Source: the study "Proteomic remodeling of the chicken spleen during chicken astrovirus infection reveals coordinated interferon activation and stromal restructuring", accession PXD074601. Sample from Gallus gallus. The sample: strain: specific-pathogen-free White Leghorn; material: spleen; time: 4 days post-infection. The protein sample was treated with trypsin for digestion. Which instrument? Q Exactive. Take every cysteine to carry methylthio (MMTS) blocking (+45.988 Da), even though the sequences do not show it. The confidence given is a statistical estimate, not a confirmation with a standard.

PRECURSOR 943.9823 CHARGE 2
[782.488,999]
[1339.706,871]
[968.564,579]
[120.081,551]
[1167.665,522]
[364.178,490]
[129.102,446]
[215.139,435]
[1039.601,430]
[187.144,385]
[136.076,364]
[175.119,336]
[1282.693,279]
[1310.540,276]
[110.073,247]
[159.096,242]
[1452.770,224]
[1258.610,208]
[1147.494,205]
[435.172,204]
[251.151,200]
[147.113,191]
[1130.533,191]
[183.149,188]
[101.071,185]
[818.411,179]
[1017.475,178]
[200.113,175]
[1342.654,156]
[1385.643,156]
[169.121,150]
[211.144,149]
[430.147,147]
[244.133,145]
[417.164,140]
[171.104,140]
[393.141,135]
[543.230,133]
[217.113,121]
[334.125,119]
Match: TICALGDGAAWPVQGLIR
Chance of being right: 0.99
Calculated mass: 1885.9543 Da | Error: -2.2 ppm | Explained intensity: 48% | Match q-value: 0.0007
Peak identities:
* 101.071 = imm Q
* 175.119 = y1
* 187.144 = a2
* 215.139 = b2
* 334.125 = ICA internal
* 417.164 = b4-H2O
* 435.172 = b4
* 782.488 = y7
* 968.564 = y8
* 1039.601 = y9
* 1167.665 = y11
* 1282.693 = y12
* 1339.706 = y13